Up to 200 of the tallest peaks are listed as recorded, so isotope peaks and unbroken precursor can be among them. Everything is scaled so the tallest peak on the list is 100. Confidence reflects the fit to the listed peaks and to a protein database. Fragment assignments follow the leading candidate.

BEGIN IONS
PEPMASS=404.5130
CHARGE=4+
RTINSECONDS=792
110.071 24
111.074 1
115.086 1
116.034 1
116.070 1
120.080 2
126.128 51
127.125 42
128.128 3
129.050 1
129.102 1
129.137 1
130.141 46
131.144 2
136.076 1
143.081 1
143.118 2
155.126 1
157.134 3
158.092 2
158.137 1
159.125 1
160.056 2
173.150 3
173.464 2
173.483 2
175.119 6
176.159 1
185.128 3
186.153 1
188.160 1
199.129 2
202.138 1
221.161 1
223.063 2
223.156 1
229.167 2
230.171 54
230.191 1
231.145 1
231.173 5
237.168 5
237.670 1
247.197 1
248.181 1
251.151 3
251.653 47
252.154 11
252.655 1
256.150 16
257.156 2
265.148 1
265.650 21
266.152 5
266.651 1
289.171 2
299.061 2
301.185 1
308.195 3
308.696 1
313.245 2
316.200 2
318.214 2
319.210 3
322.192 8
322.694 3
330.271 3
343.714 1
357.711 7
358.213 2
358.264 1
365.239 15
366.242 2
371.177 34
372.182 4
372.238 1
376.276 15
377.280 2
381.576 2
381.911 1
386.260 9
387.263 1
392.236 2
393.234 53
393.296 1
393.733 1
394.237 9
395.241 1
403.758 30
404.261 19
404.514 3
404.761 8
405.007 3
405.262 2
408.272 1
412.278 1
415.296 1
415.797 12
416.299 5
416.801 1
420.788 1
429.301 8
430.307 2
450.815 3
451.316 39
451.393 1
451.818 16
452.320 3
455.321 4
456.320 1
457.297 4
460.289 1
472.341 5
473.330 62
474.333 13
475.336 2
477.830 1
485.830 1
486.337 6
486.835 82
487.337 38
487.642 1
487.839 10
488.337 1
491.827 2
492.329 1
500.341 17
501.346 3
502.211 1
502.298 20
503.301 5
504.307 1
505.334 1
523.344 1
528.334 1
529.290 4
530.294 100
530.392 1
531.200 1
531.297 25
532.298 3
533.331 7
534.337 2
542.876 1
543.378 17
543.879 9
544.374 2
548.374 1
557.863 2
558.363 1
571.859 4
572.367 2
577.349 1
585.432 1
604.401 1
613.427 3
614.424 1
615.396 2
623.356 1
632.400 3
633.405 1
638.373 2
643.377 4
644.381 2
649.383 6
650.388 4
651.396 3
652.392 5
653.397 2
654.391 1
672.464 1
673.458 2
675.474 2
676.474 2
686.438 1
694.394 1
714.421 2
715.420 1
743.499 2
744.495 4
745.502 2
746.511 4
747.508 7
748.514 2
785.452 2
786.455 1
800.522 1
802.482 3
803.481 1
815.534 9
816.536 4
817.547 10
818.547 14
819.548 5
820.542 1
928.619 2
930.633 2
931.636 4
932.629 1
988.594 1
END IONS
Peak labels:
* 376.276 = y1
* 473.330 = y2
* 237.168 = y2^2+
* 415.797 = y3^2+
* 451.316 = y4^2+
* 486.835 = y5^2+
* 543.378 = y6^2+
* 408.272 = y7^3+
* 393.234 = b1
* 530.294 = b2
* 265.650 = b2^2+
* 643.377 = b3
* 322.192 = b3^2+
* 714.421 = b4
* 357.711 = b4^2+
* 785.452 = b5
* 571.859 = b6^2+
* 381.576 = b6^3+
* 358.264 = y1-H2O
* 455.321 = y2-H2O
* 365.239 = a1
* 502.298 = a2
* 404.514 = precursor^4+
* 115.086 = int. AA-CO
* 143.081 = int. AA
* 157.134 = int. LA-CO
* 185.128 = int. LA
* 223.156 = int. HL-CO
* 251.151 = int. HL
* 429.301 = int. AK[TMT6plex]
* 500.341 = int. AAK[TMT6plex]
* 613.427 = int. LAAK[TMT6plex]
* 110.071 = imm(H)
* 136.076 = imm(Y)
* 230.171 = cleaved tag
* 126.128 = reporter
* 127.125 = reporter
* 128.128 = reporter
* 129.137 = reporter
* 130.141 = reporter
* 131.144 = reporter
* 111.074 = imm(H) iso1
* 158.137 = int. LA-CO iso1
* 231.173 = cleaved tag iso1
* 237.670 = y2^2+ iso1
* 266.152 = b2^2+ iso1
* 266.651 = b2^2+ iso2
* 322.694 = b3^2+ iso1
* 358.213 = b4^2+ iso1
* 366.242 = a1 iso1
* 377.280 = y1 iso1
* 381.911 = b6^3+ iso1
* 394.237 = b1 iso1
* 395.241 = b1 iso2
* 416.299 = y3^2+ iso1
* 416.801 = y3^2+ iso2
* 430.307 = int. AK[TMT6plex] iso1
* 451.818 = y4^2+ iso1
* 452.320 = y4^2+ iso2
* 456.320 = y2-H2O iso1
* 474.333 = y2 iso1
* 475.336 = y2 iso2
* 487.337 = y5^2+ iso1
* 487.839 = y5^2+ iso2
* 488.337 = y5^2+ iso3
* 501.346 = int. AAK[TMT6plex] iso1
* 503.301 = a2 iso1
* 504.307 = a2 iso2
* 531.297 = b2 iso1
* 532.298 = b2 iso2
* 543.879 = y6^2+ iso1
* 644.381 = b3 iso1
* 715.420 = b4 iso1
* 786.455 = b5 iso1
Top hit: [TMT6plex]-YHLAAK[TMT6plex]PK[TMT6plex]
Assignment confidence: very high, 99%
Calculated mass: 1614.0226 Da
Precursor error: +0.2 ppm
Backbone bonds with an ion: 7 of 7
Species: Chlamydomonas reinhardtii
Precursor neutral mass: 1614.023 Da

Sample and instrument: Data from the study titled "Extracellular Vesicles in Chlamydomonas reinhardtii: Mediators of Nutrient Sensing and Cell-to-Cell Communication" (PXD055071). The sample originates from Chlamydomonas reinhardtii. Experimental condition: material: extracellular vesicles from culture medium. Proteolytic enzyme: trypsin. Mass spectrometer Orbitrap Fusion, fragmentation HCD.